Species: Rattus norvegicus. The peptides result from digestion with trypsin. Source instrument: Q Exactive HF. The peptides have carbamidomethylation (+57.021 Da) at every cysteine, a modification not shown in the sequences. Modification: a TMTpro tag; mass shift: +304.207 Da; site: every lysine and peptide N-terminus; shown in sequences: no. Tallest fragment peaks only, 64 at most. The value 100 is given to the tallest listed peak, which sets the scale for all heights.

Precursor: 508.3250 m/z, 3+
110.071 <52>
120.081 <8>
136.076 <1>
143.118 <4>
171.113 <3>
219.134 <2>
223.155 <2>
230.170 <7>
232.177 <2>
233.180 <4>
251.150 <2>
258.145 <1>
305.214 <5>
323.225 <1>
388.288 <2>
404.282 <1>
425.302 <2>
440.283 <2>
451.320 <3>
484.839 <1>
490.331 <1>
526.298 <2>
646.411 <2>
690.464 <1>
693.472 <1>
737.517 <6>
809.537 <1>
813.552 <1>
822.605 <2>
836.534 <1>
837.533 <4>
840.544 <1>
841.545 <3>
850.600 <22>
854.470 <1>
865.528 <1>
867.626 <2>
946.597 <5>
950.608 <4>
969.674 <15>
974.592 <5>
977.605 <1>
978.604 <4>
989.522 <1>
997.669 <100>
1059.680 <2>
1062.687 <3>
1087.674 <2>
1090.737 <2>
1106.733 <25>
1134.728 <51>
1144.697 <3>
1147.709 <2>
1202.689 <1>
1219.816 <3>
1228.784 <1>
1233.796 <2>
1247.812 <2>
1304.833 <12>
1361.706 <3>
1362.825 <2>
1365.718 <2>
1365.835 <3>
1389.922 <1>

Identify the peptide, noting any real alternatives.
KLFHLGLS - 98%

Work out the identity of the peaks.
imm H (110.071); imm F (120.081); internal-LG-CO (143.118); internal-LG (171.113); y2+ (219.134); internal-HL-CO (223.155); internal-HL (251.150); y3-H2O+ (258.145); whole tag (305.214); b3-H2O++ (490.331); y5+ (526.298); b1+ (737.517); a2+ (822.605); b2+ (850.600); a3+ (969.674); b3+ (997.669); a4+ (1106.733); b4+ (1134.728); a5+ (1219.816); b5+ (1247.812); b6+ (1304.833)